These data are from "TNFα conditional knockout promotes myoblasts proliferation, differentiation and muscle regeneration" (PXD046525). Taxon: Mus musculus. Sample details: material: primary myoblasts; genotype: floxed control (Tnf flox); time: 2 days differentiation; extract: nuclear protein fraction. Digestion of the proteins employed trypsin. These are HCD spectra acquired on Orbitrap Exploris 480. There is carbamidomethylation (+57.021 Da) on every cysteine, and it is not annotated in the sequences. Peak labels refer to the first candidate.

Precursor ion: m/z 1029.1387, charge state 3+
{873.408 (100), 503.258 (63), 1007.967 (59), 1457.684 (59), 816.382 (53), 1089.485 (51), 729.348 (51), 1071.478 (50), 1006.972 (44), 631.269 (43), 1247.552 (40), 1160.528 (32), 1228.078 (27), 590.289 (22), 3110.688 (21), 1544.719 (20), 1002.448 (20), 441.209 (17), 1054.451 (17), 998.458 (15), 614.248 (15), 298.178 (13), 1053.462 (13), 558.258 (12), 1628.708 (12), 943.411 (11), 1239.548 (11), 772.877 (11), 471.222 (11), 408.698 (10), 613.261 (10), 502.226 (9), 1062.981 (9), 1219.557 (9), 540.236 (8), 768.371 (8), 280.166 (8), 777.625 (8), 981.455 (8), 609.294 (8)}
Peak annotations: 280.166 -> SPL-H2O internal, 298.178 -> SPL internal, 408.698 -> y8^2, 441.209 -> PSQQ internal, 471.222 -> PASSGA internal, 502.226 -> b5, 503.258 -> y5, 590.289 -> y6, 613.261 -> b6-H2O, 614.248 -> b6-NH3, 631.269 -> b6, 729.348 -> y15^2, 772.877 -> y16^2, 816.382 -> y8, 873.408 -> y9, 943.411 -> b9, 1002.448 -> y10, 1007.967 -> y22^2, 1053.462 -> b10-H2O, 1054.451 -> b10-NH3, 1062.981 -> y23-H2O^2, 1071.478 -> b10, 1089.485 -> y11, 1160.528 -> y12, 1219.557 -> y26-NH3^2, 1228.078 -> y26^2, 1239.548 -> b12, 1247.552 -> y13, 1457.684 -> y15, 1544.719 -> y16, 1628.708 -> b17
Match: ANSTQEPSQQPASSGASPLSASEGPESPGSSR 0.90
Molecular formula: C123H197N39O54 | Precursor mass error: +2.4 ppm | Backbone bonds with an ion: 15 of 31 | Protein: PDZ and LIM domain protein 5 (Pdlim5, Q8CI51) | Location: 306-337 | Organism: Mus musculus | Measured neutral mass: 3084.394 Da | Order taken from the database: A1-Q5, P7-Q9, P11-A12, S13-A16, P18-L19, P25-E26, P28-R32